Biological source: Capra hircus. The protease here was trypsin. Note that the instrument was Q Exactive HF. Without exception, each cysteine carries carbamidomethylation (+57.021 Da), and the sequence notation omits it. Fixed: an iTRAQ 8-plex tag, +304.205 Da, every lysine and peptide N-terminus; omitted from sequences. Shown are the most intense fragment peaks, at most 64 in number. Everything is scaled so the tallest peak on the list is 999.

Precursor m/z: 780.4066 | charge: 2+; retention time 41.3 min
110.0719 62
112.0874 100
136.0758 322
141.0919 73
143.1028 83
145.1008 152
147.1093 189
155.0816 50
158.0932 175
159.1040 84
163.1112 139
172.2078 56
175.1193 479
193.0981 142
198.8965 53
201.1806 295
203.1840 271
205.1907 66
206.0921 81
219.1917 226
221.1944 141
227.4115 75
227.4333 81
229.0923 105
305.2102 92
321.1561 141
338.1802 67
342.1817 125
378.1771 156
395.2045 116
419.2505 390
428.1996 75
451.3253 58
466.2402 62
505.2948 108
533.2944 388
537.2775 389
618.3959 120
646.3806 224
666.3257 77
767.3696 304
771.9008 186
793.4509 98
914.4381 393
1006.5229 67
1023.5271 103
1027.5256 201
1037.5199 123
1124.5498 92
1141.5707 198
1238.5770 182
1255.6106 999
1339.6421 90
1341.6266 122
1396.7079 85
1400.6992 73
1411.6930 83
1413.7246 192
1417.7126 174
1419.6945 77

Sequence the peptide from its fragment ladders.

Precursor (2+) at m/z 780.4066: neutral mass 1558.799 Da.

Reading the y ions from the C-terminus, with water plus a proton (19.018) as the start:
y1 175.1193: +156.1015 = R
y2 338.1802: +163.0609 = Y
y3 395.2045: +57.0243 = G
y4 466.2402: +71.0357 = A
y5 537.2775: +71.0373 = A
y6 666.3257: +129.0482 = E
y7 767.3696: +101.0439 = T
y8 914.4381: +147.0685 = F
y9 1027.5256: +113.0875 = L/I
y10 1141.5707: +114.0451 = N
The gap from the last y ion to the whole peptide (MH+) is 418.24, which corresponds to N with the terminal +304.21

Starting from a proton (1.007), the b series reads from the N-terminus:
b1 419.2505: +418.2432 = N with the terminal +304.21
b2 533.2944: +114.0439 = N
b3 646.3806: +113.0862 = L/I
b4 793.4509: +147.0703 = F
b6 1023.5271: +230.0762 = tentatively E + T, order unknown

Match: NNLFTEAAGYR, calculated mass 1558.805 Da. Telling L from I takes more than these masses.

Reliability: 99%
Fragment matches:
175.1193 y(1)
338.1802 y(2)
395.2045 y(3)
466.2402 y(4)
537.2775 y(5)
666.3257 y(6)
767.3696 y(7)
914.4381 y(8)
1027.5256 y(9)
1141.5707 y(10)
419.2505 b(1)
533.2944 b(2)
646.3806 b(3)
793.4509 b(4)
1023.5271 b(6)
158.0932 y(1)-17
321.1561 y(2)-17
378.1771 y(3)-17
1124.5498 y(10)-17
1006.5229 b(6)-17
505.2948 a(2)
618.3959 a(3)
771.9008 precursor-17^2+
112.0874 imm R-17
136.0758 imm Y
305.2102 tag ion